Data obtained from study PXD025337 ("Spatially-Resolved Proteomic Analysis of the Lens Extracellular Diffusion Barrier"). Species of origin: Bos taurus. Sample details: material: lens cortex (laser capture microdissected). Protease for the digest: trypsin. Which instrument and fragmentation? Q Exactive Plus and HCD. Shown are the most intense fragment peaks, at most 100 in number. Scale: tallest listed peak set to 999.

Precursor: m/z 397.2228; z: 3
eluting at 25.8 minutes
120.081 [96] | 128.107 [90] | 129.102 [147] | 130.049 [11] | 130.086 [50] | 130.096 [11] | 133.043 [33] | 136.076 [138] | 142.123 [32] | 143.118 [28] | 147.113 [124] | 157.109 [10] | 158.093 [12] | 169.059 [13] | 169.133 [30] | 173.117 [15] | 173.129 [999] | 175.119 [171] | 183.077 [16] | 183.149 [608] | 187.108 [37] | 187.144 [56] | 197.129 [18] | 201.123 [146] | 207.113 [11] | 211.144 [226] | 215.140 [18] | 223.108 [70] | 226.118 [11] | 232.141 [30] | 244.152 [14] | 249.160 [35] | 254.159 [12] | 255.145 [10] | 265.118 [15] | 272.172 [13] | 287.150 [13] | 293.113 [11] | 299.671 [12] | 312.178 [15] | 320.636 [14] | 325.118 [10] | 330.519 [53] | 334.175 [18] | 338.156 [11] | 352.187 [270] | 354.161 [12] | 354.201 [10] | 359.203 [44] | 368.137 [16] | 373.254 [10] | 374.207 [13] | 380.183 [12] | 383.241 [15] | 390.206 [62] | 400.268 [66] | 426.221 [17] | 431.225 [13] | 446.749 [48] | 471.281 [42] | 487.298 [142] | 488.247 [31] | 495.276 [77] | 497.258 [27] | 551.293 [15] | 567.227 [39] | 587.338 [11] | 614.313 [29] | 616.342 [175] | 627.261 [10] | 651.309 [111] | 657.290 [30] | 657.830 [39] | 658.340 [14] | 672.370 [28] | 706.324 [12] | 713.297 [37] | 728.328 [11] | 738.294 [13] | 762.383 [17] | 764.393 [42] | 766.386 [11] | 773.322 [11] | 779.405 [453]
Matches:
  TVPLYESPRK (99%)
Monoisotopic mass: 1188.6503 Da | Precursor error: -3.1 ppm | Intensity explained: 66% | Backbone bonds with an ion: 7 of 9 | From protein: DNA damage-binding protein 1 (DDB1, A1A4K3) | Observed mass: 1188.647 Da | Stretches of unproven order: T1-V2, P8-R9
Peaks accounted for:
| m/z | ion |
|---|---|
| 147.113 | y1 +K |
| 400.268 | y3 +PR |
| 487.298 | y4 +S |
| 244.152 | y4++ |
| 616.342 | y5 +E |
| 779.405 | y6 +Y |
| 390.206 | y6++ |
| 446.749 | y7++ +L |
| 495.276 | y8++ +P |
| 330.519 | y8+++ |
| 201.123 | b2 +TV |
| 129.102 | y1-H2O |
| 130.086 | y1-NH3 |
| 383.241 | y3-NH3 |
| 299.671 | y5-H2O++ |
| 762.383 | y6-NH3 |
| 173.129 | a2 |
| 169.133 | internal-VP-CO |
| 183.149 | internal-PL-CO |
| 197.129 | internal-VP |
| 211.144 | internal-PL |
| 254.159 | internal-PR |
| 265.118 | internal-YE-CO |
| 293.113 | internal-YE |
| 374.207 | internal-PLY |
| 136.076 | immonium Y |